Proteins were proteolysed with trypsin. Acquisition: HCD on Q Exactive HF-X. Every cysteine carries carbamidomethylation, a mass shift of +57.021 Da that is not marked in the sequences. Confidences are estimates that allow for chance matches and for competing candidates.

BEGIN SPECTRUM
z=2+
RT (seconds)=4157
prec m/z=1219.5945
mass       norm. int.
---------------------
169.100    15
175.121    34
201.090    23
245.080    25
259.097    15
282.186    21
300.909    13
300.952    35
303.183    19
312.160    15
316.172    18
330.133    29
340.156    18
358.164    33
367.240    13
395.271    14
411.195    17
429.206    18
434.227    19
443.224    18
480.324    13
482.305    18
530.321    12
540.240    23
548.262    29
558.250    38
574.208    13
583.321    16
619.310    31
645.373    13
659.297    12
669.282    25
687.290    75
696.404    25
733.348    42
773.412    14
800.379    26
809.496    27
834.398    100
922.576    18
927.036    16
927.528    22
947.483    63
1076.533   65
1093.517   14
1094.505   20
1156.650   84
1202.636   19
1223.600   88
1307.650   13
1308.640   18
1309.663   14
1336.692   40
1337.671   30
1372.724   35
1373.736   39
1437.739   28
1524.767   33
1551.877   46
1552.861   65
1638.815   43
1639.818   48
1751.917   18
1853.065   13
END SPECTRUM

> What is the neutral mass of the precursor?
Evaluating 2 × (m/z − 1.00728) gives 2437.174 Da.

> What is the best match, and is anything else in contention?
1) EDIAEEINSTLFEITNANMQR (99%)

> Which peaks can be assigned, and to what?
y1 175.121; y2 303.183; y3 434.227; y4 548.262; y5 619.310; y6 733.348; y7 834.398; y8 947.483; y9 1076.533; y10 1223.600; y11 1336.692; y12 1437.739; y13 1524.767; y14 1638.815; y15 1751.917; b2 245.080; b3 358.164; b4 429.206; b5 558.250; b6 687.290; b7 800.379; b3-18 340.156; b4-18 411.195; b5-18 540.240; b6-18 669.282; a6 659.297; internal-AE 201.090; internal-EE 259.097; internal-AEE 330.133; internal-IAEE 443.224; y14 iso1 1639.818

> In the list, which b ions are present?
b2, b3, b4, b5, b6 and b7.

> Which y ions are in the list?
y1, y2, y3, y4, y5, y6, y7, y8, y9, y10, y11, y12, y13, y14 and y15.

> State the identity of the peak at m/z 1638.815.
The identity of the m/z 1638.815 peak is y14: the last 14 residues (NSTLFEITNANMQR), charge 1+.

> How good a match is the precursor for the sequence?
The calculated m/z equals 1219.5788; accordingly, the error equals +12.8 ppm.